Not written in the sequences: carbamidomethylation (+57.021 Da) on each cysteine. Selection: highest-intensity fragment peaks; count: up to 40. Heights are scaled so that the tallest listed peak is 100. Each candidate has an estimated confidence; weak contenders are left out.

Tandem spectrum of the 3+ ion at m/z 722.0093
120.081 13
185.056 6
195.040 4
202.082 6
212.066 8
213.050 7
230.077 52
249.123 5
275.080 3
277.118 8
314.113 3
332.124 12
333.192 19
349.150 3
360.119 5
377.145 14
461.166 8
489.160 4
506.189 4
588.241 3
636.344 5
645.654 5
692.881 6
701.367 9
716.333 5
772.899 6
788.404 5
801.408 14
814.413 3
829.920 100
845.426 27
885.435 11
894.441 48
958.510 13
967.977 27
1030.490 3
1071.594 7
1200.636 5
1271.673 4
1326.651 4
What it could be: {"DNFEGGCLAELIGSPRDWK": "99%"}
Modifications: only the fixed ones | Precursor mass error: +0.3 ppm | Explained intensity: 91% | Cleavages seen: 14 of 18 | Neutral mass: 2163.006 Da | Residues the ladder does not order: D1-N2, P15-D17, W18-K19
Explained peaks:
829.920 y15++
230.077 b2
894.441 y16++
845.426 y7
967.977 y17++
333.192 y2
801.408 y14++
377.145 b3
958.510 y8
120.081 Imm-F
885.435 y16-H2O++
701.367 y5
212.066 b2-H2O
277.118 internal FE
213.050 b2-NH3
1071.594 y9
772.899 y13++
692.881 y12++
202.082 a2
636.344 y11++
645.654 y17+++
249.123 internal FE-CO
788.404 y6
360.119 b3-NH3
716.333 precursor-NH3+++
1200.636 y10
489.160 b4-NH3
1271.673 y11
506.189 b4
349.150 a3
275.080 internal GGC

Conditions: Conditions of this sample: run type: standard. Method used for fragmentation: HCD. Sample: chemically synthesised peptides.